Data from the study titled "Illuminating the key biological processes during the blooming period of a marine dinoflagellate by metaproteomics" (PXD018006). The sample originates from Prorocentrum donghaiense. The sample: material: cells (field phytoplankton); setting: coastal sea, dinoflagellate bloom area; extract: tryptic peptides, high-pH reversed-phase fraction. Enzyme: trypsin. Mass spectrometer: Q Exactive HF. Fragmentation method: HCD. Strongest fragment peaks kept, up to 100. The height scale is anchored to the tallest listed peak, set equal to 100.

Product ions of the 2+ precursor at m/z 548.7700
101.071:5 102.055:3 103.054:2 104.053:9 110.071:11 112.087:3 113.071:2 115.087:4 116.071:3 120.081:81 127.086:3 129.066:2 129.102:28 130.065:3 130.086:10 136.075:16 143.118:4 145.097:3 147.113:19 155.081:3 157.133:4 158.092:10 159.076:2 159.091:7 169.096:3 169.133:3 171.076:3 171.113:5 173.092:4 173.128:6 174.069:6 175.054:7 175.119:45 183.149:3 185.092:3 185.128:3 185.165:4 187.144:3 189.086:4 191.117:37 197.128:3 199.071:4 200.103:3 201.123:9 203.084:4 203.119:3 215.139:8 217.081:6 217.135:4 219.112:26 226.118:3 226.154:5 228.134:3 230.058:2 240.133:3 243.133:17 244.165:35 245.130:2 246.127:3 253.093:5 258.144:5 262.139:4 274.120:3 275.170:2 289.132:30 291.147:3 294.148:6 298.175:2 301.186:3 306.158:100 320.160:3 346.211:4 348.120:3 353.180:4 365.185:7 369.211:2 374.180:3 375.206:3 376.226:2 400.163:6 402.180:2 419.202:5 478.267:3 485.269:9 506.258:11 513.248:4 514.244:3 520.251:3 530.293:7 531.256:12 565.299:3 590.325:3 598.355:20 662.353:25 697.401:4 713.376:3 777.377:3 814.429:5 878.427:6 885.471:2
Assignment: FATDPSLSMK (50%); else FATDPSLAM[+15.9949]K (40%)
More than one sequence is compatible with the scan.
Fragment assignments, assuming the first:
- 147.113: y1 +K
- 365.185: y3 +SM
- 478.267: y4 +L
- 565.299: y5 +S
- 662.353: y6 +P
- 777.377: y7 +D
- 878.427: y8 +T
- 219.112: b2 +FA
- 320.160: b3 +T
- 129.102: y1-H2O
- 130.086: y1-NH3
- 191.117: a2
- 298.175: PSL internal
- 104.053: immonium M
- 120.081: immonium F